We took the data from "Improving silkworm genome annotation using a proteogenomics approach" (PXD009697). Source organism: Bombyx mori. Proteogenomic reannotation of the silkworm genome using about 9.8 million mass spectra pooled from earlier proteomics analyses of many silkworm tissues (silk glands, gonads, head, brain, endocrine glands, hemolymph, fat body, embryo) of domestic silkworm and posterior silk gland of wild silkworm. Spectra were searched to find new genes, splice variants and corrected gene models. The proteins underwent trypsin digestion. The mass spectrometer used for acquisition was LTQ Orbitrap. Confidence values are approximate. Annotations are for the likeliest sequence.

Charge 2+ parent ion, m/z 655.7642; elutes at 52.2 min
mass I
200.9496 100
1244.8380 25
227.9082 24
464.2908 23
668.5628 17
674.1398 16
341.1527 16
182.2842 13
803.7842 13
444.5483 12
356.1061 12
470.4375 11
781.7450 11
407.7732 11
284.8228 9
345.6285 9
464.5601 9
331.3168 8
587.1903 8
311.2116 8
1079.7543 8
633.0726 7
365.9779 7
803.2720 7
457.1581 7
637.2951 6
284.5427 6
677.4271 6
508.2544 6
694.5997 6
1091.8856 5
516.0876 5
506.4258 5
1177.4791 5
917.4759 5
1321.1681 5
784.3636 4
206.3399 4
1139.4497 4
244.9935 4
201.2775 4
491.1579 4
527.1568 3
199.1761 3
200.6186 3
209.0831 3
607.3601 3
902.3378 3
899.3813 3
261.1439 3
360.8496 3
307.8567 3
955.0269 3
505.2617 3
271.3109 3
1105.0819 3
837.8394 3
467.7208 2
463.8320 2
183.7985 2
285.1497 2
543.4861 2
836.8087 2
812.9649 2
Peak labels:
527.16	y4
803.27	y6 +EF
902.34	y7 +V
508.25	b5
637.30	b6 +E
784.36	b7 +F
899.38	b8 +D
1177.48	b10 +DY
Putative IDs:
#1 GFGFVEFDDYD - probable, 90%
Elemental formula: C62H75N11O21
Error: -0.0 ppm
Cleavages seen: 6 of 10
Neutral mass: 1309.514 Da
Specificity: one end was not made by the enzyme
Stretches of unproven order: G1-F4, D9-Y10